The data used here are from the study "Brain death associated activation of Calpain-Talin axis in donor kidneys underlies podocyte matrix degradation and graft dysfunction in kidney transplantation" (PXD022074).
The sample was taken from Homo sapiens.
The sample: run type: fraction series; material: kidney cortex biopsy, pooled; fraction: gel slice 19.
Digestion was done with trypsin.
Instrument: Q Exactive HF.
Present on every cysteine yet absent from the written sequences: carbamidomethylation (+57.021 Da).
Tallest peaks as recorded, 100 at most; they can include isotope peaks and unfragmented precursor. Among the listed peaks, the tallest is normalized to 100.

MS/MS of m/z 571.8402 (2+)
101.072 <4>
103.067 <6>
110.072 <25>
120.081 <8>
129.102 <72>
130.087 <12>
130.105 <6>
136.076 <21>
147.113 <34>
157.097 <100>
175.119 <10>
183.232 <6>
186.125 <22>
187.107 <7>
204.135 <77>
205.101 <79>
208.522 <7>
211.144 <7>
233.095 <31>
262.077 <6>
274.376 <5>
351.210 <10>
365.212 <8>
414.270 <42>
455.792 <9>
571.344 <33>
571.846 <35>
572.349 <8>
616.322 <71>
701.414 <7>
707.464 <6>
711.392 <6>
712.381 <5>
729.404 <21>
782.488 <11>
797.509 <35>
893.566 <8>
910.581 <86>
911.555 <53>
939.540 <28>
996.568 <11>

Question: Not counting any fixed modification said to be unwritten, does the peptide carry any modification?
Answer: No, nothing to report.

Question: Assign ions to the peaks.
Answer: 147.113 y1, 204.135 y2, 414.270 y4, 797.509 y7, 910.581 y8, 455.792 y8(2+), 233.095 b2, 616.322 b5, 729.404 b6, 365.212 b6(2+), 939.540 b8, 996.568 b9, 129.102 y1-H2O, 130.087 y1-NH3, 186.125 y2-H2O, 187.107 y2-NH3, 893.566 y8-NH3, 711.392 b6-H2O, 712.381 b6-NH3, 205.101 a2, 701.414 a6, 911.555 a8, 211.144 int IP, 130.105 y1-H2O isotope

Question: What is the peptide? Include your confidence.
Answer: TMLNRIPLGK
Est. probability: 99%

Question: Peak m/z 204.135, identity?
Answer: For m/z 204.135, the assignment is y2: the last 2 residues (GK), charge 1+.